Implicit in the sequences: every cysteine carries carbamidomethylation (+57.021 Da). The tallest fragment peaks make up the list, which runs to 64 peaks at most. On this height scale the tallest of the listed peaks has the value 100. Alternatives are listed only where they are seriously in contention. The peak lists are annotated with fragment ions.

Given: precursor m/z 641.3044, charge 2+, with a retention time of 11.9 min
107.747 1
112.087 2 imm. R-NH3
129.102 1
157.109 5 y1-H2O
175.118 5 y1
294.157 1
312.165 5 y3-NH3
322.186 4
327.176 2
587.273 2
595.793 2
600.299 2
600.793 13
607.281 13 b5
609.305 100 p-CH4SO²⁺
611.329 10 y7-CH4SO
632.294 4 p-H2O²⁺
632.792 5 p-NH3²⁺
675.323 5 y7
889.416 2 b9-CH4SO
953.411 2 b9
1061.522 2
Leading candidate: RTYADAGM[+15.9949]APGR
Confidence in the match: high
Also possible: none
PTMs: oxidation on M8
Elemental formula: C52H84N18O18S
Precursor error: +0.8 ppm
Cleavages seen: 3 of 11
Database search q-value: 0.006
Source protein: Methyltransferase (O-methyltransferase) (FRAAL6092, Q0RCV8)
Position in protein: 100-111
Measured neutral mass: 1280.594 Da
Stretches of unproven order: R1-D5, A6-A9, P10-G11

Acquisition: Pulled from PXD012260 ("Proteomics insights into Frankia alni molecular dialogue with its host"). Source species: Frankia alni ACN14a. The sample: strain: ACN14a. Enzyme used for proteolysis: trypsin. Spectrometer: Q Exactive.